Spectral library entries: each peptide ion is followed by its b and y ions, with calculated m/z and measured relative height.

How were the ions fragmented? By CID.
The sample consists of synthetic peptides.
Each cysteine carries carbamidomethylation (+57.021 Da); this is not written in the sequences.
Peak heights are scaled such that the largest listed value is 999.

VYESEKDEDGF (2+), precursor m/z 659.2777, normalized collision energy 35
263.139 [285] [b2] | 392.182 [107] [b3] | 467.177 [36] [y4] | 479.214 [107] [b4]
528.212 [107] [y9^2] | 548.227 [107] [b9^2] | 576.738 [999] [b10^2] | 582.204 [178] [y5]
608.256 [107] [b5] | 609.743 [214] [y10^2] | 710.299 [214] [y6] | 736.351 [36] [b6]
839.342 [143] [y7] | 851.378 [71] [b7] | 926.374 [500] [y8] | 980.421 [178] [b8]
1055.416 [642] [y9] | 1095.448 [178] [b9] | 1152.469 [178] [b10] | 1218.480 [36] [y10]

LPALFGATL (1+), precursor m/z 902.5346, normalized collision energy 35
282.181 [146] [b3] | 361.208 [52] [y4] | 395.265 [94] [b4] | 508.277 [229] [y5]
542.334 [479] [b5] | 599.355 [239] [b6] | 621.361 [156] [y6] | 670.392 [999] [b7]
692.398 [31] [y7] | 771.440 [572] [b8] | 789.451 [354] [y8]

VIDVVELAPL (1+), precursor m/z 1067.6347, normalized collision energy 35
655.366 [30] [b6] | 740.455 [130] [y7] | 768.450 [80] [b7] | 839.487 [999] [b8]

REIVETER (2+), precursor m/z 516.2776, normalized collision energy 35
175.119 [519] [y1] | 286.151 [140] [b2] | 304.162 [50] [y2] | 399.235 [110] [b3]
405.209 [809] [y3] | 429.222 [10] [b7^2] | 438.227 [70] [y7^2] | 498.303 [659] [b4]
534.252 [120] [y4] | 627.346 [929] [b5] | 633.320 [160] [y5] | 728.394 [210] [b6]
746.404 [390] [y6] | 857.436 [999] [b7] | 875.447 [390] [y7]

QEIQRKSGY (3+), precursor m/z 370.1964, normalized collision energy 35
182.081 [100] [y1] | 305.669 [599] [y5^2] | 326.135 [200] [y3] | 426.240 [999] [y7^2]
464.254 [500] [b8^2]

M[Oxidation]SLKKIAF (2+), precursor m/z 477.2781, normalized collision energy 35
166.086 [529] [y1] | 235.075 [180] [b2] | 237.123 [330] [y2] | 238.631 [20] [b4^2]
302.678 [20] [b5^2] | 348.159 [300] [b3] | 350.207 [110] [y3] | 359.220 [70] [b6^2]
360.244 [60] [y6^2] | 394.739 [999] [b7^2] | 403.760 [539] [y7^2] | 604.349 [130] [b5]
606.397 [320] [y5] | 717.433 [400] [b6] | 719.481 [160] [y6] | 788.470 [300] [b7]
806.513 [110] [y7]

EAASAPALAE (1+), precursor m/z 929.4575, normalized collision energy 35
332.182 [20] [y3] | 430.193 [40] [b5] | 500.271 [999] [y5] | 527.246 [10] [b6]
571.309 [120] [y6] | 598.283 [60] [b7] | 658.341 [80] [y7] | 711.367 [340] [b8]
729.378 [90] [y8] | 782.404 [370] [b9] | 800.415 [20] [y9]

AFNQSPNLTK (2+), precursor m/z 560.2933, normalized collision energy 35
219.113 [130] [b2] | 248.160 [110] [y2] | 330.190 [10] [y6^2] | 333.156 [70] [b3]
361.245 [30] [y3] | 451.241 [609] [y8^2] | 461.214 [300] [b4] | 475.287 [30] [y4]
524.775 [160] [y9^2] | 548.246 [140] [b5] | 572.340 [430] [y5] | 659.372 [999] [y6]
759.342 [20] [b7] | 787.431 [260] [y7] | 872.426 [100] [b8] | 901.474 [549] [y8]
973.474 [80] [b9]

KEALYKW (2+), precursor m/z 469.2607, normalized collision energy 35
205.097 [460] [y1] | 258.145 [80] [b2] | 329.182 [40] [b3] | 333.192 [180] [y2]
405.213 [20] [y6^2] | 442.266 [150] [b4] | 496.255 [160] [y3] | 605.329 [380] [b5]
609.340 [100] [y4] | 680.377 [470] [y5] | 733.424 [999] [b6] | 809.419 [599] [y6]